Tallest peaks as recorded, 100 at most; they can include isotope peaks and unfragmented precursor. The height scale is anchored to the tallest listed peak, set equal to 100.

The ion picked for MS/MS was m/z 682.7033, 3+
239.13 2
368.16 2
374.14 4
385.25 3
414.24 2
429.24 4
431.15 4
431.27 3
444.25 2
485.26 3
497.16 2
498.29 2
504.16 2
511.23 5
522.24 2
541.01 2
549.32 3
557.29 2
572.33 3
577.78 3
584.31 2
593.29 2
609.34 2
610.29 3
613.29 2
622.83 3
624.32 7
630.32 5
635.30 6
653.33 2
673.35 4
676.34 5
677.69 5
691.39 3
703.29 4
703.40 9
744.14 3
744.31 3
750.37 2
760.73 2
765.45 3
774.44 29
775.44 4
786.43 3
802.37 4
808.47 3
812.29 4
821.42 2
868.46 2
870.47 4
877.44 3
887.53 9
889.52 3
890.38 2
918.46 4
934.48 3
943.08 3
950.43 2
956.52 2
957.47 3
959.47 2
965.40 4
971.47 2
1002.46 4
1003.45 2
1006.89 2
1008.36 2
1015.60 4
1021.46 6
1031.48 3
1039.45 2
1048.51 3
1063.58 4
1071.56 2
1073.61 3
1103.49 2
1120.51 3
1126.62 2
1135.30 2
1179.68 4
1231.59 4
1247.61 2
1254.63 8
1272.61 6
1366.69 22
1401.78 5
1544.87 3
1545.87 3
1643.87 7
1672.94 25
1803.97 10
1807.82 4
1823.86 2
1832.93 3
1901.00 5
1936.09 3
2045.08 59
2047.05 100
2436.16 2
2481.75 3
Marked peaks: y6 703.40, y7 774.44, y8 887.53, y9 1015.60, y11^2 572.33, y16^2 808.47, y17 1672.94, y18 1803.97, b3 374.14, b4 431.15, b7 703.29, b8 802.37, b11 1031.48, b17 1643.87, y3-18 385.25, b13-18 1254.63, b18-18^2 877.44, y7 isotope 775.44
Putative peptide: (ac)-AEMGSKGVTAGKIASNVQKK
Confidence in the match: very likely
PTMs: acetylation on the N-terminus | Monoisotopic mass: 2045.0939 Da | Precursor mass error: -2.9 ppm | Intensity explained: 24% | Bond coverage: 11 of 19 | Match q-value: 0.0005 | Protein's organism: Mus musculus | Residues the ladder does not order: A1-E2, S5-G7, A10-G11, S15-V17, Q18-K20

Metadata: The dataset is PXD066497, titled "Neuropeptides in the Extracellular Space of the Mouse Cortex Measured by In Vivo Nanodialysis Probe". Organism(s): Mus musculus. The experiment did not involve protease digestion of the sample. Run on timsTOF Pro.